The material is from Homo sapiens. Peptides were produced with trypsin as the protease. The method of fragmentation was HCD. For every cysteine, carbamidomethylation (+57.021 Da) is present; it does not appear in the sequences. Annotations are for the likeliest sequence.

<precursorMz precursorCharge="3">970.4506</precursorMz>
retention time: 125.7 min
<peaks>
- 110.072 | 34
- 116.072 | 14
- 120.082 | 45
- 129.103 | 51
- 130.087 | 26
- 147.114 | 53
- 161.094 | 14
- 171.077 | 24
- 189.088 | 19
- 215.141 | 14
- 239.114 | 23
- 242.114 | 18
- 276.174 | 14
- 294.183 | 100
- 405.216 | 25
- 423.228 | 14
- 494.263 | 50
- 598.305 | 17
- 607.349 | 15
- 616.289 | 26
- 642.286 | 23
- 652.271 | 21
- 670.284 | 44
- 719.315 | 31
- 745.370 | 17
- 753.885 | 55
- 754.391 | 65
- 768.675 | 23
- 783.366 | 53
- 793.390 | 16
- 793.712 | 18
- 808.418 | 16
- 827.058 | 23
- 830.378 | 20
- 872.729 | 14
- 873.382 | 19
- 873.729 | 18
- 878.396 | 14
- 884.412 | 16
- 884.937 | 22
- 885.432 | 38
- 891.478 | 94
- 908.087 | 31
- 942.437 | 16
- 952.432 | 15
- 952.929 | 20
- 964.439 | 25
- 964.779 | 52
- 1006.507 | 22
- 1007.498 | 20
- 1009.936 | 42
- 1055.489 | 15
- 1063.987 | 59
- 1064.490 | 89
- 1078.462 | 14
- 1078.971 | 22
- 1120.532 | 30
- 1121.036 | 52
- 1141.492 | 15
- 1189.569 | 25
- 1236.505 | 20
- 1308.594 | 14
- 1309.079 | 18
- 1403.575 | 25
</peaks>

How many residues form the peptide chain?
It contains 26 residues.

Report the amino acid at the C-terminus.
K, lysine.

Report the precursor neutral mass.
2908.330 Da = 3 × (m/z − 1.00728).

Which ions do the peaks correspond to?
[(294.183, "y2"), (891.478, "y7"), (1064.490, "y18 2+ isotope"), (754.391, "y12 2+ isotope"), (1063.987, "y18 2+"), (753.885, "y12 2+"), (783.366, "b8"), (147.114, "y1"), (964.779, "precursor-NH3 3+"), (1121.036, "y19 2+ isotope"), (129.103, "y1-H2O"), (494.263, "y4"), (120.082, "immonium F"), (670.284, "b7"), (1009.936, "b19 2+"), (885.432, "y14 2+ isotope"), (110.072, "immonium H"), (1120.532, "y19 2+"), (130.087, "y1-NH3"), (1403.575, "b14"), (964.439, "precursor-H2O 3+"), (405.216, "y3-H2O"), (171.077, "b2-H2O"), (239.114, "int. TH"), (642.286, "a7"), (1006.507, "y8"), (1078.971, "b20 2+ isotope"), (884.937, "y14 2+"), (652.271, "b7-H2O"), (952.929, "b18 2+ isotope"), (189.088, "b2"), (242.114, "b3-H2O"), (745.370, "y12-NH3 2+"), (942.437, "y15 2+"), (1141.492, "b12"), (952.432, "b18 2+"), (607.349, "y5"), (1055.489, "y18-NH3 2+"), (423.228, "y3"), (276.174, "y2-H2O"), (1308.594, "b24 2+"), (161.094, "a2"), (1078.462, "b20 2+")]

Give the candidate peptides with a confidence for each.
- STAGDTHLGGEDFDNRMVN(deam)HFIAEFK (98%)

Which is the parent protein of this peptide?
Heat shock cognate 71 kDa protein (HSPA8, P11142), residues 221 to 246.

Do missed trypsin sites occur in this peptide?
The count is 1, after R16.